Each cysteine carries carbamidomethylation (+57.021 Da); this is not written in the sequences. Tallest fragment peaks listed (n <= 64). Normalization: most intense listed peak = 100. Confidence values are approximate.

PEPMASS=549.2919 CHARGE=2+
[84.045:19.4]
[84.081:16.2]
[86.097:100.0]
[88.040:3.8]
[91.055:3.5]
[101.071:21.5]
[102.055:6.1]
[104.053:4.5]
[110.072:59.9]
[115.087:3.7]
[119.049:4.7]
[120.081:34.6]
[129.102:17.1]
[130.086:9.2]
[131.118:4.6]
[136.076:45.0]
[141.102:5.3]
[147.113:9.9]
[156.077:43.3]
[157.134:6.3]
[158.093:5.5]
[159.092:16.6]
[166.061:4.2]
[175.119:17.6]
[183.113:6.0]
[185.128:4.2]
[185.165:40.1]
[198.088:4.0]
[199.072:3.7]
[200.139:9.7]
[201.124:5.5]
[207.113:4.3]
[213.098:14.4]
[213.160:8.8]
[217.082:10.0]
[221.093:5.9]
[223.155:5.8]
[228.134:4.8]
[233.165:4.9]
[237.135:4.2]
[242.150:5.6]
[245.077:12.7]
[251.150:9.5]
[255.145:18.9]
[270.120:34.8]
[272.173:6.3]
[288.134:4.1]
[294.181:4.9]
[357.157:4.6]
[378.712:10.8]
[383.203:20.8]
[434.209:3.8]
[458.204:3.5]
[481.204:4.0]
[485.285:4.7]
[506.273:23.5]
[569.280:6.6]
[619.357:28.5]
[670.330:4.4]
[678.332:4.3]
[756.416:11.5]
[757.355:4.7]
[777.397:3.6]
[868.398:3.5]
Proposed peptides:
* VLQSTWLGGH (almost certain, 99%)
Elemental formula: C50H76N14O14
Monoisotopic mass: 1096.5665 Da
Error: +2.5 ppm
Share of listed intensity explained: 49%
Backbone bonds with an ion: 7 of 9
Peptide ends: one end was not made by the enzyme
Order taken from the database: V1-L2, Q3-S4
Labelled peaks:
immonium Q-NH3: 84.045
immonium L/I: 86.097
immonium Q: 101.071
immonium H: 110.072
y1: 156.077
immonium W: 159.092
a2: 185.165
y2: 213.098
b2: 213.160
internal LGG: 228.134
internal LQ: 242.150
y3: 270.120
internal TW: 288.134
y4: 383.203
y8-H2O^2+: 434.209
y5: 569.280
y6: 670.330
y8-NH3: 868.398

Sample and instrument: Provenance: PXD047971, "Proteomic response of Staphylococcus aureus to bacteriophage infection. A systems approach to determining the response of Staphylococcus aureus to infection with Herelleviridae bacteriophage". Organism of origin: Staphylococcus aureus. Sample details: strain: SA191REV (sequence type 239); material: cells; medium: LB. enzyme=trypsin. Which instrument? Q Exactive HF.